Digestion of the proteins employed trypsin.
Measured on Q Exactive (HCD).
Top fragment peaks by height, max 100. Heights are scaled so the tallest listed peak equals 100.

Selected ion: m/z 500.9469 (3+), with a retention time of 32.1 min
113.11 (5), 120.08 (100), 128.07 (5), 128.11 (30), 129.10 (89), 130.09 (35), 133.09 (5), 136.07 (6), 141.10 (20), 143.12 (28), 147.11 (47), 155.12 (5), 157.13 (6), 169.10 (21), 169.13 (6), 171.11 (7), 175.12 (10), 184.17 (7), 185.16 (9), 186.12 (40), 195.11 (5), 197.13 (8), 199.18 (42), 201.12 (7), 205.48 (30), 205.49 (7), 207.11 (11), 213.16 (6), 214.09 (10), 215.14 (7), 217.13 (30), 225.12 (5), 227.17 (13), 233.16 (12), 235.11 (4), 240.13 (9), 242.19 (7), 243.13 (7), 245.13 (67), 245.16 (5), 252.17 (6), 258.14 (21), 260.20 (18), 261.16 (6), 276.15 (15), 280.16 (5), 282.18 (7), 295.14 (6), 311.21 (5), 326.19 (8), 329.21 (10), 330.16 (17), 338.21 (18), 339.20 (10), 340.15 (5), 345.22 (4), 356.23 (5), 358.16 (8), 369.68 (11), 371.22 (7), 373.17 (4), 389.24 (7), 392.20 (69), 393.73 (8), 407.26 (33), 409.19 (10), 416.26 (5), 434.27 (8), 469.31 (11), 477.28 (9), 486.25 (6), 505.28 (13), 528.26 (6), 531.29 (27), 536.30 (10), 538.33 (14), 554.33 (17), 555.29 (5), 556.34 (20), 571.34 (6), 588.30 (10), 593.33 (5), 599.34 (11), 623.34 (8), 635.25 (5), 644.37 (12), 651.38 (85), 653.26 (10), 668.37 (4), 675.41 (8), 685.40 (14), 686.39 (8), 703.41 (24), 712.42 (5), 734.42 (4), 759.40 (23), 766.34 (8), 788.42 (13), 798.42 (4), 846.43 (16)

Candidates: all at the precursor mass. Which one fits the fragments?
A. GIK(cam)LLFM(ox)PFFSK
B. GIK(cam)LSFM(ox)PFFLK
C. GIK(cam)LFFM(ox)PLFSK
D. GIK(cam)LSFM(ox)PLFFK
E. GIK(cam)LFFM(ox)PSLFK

Option B: GIK(cam)LSFM(ox)PFFLK. b and y ions that find a matching peak: 4 for A, 12 for B, 4 for C, 10 for D and 5 for E.

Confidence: 90%
Fragment matches: 120.08 [immonium F], 129.10 [y1-H2O], 651.38 [y5], 392.20 [internal-PFF], 147.11 [y1], 130.09 [y1-NH3], 407.26 [y3], 143.12 [a2], 703.41 [b6], 556.34 [b5], 260.20 [y2], 554.33 [y4], 538.33 [b5-H2O], 685.40 [b6-H2O], 505.28 [internal-PFFL], 469.31 [b4], 339.20 [b3-NH3], 326.19 [y5^2], 675.41 [a6], 686.39 [b6-NH3], 242.19 [y2-H2O], 171.11 [b2], 356.23 [b3], 798.42 [y6], 734.42 [y6-CH4SO]